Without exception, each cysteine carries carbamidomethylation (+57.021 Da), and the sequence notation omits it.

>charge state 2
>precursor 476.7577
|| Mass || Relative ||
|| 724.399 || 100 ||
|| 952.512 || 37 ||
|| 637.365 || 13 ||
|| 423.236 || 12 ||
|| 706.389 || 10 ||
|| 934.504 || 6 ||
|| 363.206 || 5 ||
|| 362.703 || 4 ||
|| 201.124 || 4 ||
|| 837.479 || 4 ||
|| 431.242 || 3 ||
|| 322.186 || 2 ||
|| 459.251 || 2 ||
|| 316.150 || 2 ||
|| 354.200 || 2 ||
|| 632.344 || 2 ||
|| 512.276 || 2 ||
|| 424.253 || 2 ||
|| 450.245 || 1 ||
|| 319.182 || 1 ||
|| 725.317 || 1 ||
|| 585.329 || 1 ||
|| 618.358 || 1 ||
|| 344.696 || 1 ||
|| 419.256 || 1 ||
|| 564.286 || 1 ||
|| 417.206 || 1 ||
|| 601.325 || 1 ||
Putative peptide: DISK(+86.04)TFR
Estimated confidence: 90%
Modified residues: hydroxyisobutyrylation on K4
Molecular formula: C42H69N11O14
Calculated mass: 951.5025 Da
Precursor mass error: -1.8 ppm
Intensity explained: 86%
Backbone bonds with an ion: 5 of 6
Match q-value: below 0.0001
Protein match: Plastin-1 (Pls1, Q3V0K9)
Protein positions: 87-93
Organism: Mus musculus
Precursor neutral mass: 951.501 Da
Fragment ions: y5+ (724.399); parent+ (952.512); y4+ (637.365); y3+ (423.236); y5-H2O+ (706.389); y5++ (362.703); a2+ (201.124); y6+ (837.479); y2+ (322.186); b3+ (316.150); b4-H2O+ (512.276); y4++ (319.182)

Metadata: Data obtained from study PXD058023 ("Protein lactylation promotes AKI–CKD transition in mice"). Source species: Mus musculus. The study asks whether protein lactylation drives the transition from acute kidney injury to chronic kidney disease in mice. Severe and moderate ischemic AKI models (35 or 25 min bilateral renal ischemia) were compared, and the lactylome of kidney tissue was profiled over time after injury. Experimental condition: material: kidney. For digestion, trypsin was used. MS used: timsTOF Pro. Where isotope peaks gave a fragment's charge, it was converted to its singly charged m/z.